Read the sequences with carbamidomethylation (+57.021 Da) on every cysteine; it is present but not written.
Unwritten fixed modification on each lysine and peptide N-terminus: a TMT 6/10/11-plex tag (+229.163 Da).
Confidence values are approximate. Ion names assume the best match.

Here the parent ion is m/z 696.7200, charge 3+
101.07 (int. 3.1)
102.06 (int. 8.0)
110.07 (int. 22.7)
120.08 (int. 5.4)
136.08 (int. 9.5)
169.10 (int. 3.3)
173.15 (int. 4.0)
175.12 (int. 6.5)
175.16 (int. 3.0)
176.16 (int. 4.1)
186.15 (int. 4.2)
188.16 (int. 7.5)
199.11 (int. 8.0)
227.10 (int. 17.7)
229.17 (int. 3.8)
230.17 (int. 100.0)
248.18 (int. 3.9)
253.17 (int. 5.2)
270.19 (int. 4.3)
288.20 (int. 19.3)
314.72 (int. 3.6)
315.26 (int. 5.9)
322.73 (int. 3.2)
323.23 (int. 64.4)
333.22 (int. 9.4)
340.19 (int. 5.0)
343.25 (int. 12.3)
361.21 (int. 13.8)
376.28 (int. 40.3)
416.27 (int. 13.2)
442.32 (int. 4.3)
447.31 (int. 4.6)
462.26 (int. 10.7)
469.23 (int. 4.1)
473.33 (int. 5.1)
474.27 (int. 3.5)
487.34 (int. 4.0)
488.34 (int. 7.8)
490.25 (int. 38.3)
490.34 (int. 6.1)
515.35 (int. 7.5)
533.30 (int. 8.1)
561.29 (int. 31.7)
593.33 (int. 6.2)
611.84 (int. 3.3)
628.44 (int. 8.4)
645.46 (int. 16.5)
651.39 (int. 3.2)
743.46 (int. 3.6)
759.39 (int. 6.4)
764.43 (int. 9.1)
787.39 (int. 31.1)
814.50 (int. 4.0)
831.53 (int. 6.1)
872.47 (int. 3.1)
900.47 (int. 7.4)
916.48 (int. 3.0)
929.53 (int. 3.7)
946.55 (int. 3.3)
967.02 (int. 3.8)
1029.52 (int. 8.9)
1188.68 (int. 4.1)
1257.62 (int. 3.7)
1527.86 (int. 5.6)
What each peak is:
y(1) +K: 376.28
y(3) +LR: 645.46
y(3)++: 323.23
y(5) +AD: 831.53
y(5)++: 416.27
y(6) +D: 946.55
y(8) +EL: 1188.68
y(9)++ +I: 651.39
y(11) +PE: 1527.86
y(11)++: 764.43
b(1) +M: 361.21
b(2) +E: 490.25
b(3) +A: 561.29
b(5) +PE: 787.39
b(6) +I: 900.47
b(7) +E: 1029.52
b(9) +LD: 1257.62
y(2)-NH3: 515.35
y(3)-NH3: 628.44
y(3)-NH3++: 314.72
y(4)-NH3: 743.46
y(5)-NH3: 814.50
y(6)-NH3: 929.53
a(1): 333.22
a(2): 462.26
a(3): 533.30
a(5): 759.39
a(6): 872.47
internal-AP: 169.10
internal-PE-CO: 199.11
internal-PE: 227.10
internal-LR: 270.19
internal-PEI: 340.19
internal-PEIE: 469.23
immonium E: 102.06
tag ion: 230.17
Leading candidate: MEAPEIELDADLRK 99%
Calculated monoisotopic mass: 2087.1338 Da | Precursor mass error: +2.1 ppm | Explained intensity: 75% | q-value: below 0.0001 | Observed mass: 2087.138 Da | Stretches of unproven order: P4-E5, A10-D11, L12-R13

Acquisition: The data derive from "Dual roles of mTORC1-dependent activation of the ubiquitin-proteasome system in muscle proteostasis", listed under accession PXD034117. The sample under study is from Mus musculus. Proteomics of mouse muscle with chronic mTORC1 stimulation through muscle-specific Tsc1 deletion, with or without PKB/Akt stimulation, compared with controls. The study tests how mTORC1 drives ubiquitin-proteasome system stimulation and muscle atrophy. Peptides were produced with trypsin as the protease. Instrument = Q Exactive HF.